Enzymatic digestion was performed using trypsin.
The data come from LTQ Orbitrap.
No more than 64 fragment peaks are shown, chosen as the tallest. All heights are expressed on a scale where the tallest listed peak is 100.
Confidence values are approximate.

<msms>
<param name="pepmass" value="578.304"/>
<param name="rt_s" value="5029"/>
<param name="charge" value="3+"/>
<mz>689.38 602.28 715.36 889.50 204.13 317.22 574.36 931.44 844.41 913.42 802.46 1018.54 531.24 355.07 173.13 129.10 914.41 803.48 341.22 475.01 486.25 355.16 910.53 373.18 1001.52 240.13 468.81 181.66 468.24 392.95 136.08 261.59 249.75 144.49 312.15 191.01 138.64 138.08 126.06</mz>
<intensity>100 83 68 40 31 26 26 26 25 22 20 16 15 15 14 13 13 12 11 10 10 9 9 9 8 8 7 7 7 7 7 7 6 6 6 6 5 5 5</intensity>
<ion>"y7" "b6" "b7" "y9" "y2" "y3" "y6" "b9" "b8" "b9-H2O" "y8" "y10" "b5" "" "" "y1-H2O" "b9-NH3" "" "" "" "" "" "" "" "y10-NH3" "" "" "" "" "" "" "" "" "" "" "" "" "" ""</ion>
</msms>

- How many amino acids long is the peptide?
  It contains 17 residues.

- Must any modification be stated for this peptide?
  Yes, it is modified: deamidation on N11.

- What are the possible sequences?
  KSAEDAIESLN(+0.98)GTVIGK [0.99]

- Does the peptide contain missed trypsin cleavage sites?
  missed=1; after K1.

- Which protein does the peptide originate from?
  Polyadenylate-binding protein RBP47B (RBP47B, Q0WW84), residues 367 to 383 (other genes whose proteins hold it: 1).

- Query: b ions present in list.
  b5, b6, b7, b8 and b9.